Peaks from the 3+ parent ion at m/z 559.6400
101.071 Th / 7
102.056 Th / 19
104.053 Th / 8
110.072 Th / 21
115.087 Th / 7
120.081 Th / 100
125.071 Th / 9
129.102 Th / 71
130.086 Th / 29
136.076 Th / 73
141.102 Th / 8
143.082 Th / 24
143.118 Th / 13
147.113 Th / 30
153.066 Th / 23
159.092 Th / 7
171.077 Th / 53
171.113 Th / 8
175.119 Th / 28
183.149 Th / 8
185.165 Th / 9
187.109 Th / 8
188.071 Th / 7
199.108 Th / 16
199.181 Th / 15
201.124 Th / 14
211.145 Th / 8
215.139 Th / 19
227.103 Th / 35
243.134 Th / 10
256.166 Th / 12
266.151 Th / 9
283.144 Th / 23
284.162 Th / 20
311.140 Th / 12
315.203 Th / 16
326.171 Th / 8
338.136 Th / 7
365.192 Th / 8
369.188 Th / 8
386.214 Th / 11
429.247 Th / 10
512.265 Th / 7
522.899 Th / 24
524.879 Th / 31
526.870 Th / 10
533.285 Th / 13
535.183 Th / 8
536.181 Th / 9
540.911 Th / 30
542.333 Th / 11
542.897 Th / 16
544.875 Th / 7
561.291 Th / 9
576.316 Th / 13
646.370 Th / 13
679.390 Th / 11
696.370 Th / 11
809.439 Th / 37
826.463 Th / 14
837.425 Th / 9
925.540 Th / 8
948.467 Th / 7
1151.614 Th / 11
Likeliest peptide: (ac)-AGLLEPEVFHLNPAK
Estimated probability: 0.99
Mods: acetylation on the N-terminus | Calculated monoisotopic mass: 1675.8934 Da | Precursor error: +2.9 ppm | Share of listed intensity explained: 60% | Bond coverage: 10 of 14
Annotation: 147.113 = y1, 315.203 = y3, 429.247 = y4, 542.333 = y5, 679.390 = y6, 826.463 = y7, 925.540 = y8, 1151.614 = y10, 576.316 = y10 2+, 171.077 = b2, 284.162 = b3, 129.102 = y1-H2O, 130.086 = y1-NH3, 201.124 = y2-NH3, 809.439 = y7-NH3, 153.066 = b2-H2O, 266.151 = b3-H2O, 143.082 = a2, 256.166 = a3, 143.118 = GL-CO internal, 171.113 = GL internal, 199.108 = EP-CO internal, 215.139 = LE-CO internal, 227.103 = EP internal, 243.134 = LE internal, 326.171 = PEV internal, 365.192 = HLN internal, 512.265 = FHLN internal, 102.056 = imm E, 110.072 = imm H, 120.081 = imm F

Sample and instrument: Sample source (organism): Homo sapiens. Sample conditions: material: ejaculated spermatozoa. Proteolytic enzyme: trypsin. Peptide fragmentation: HCD.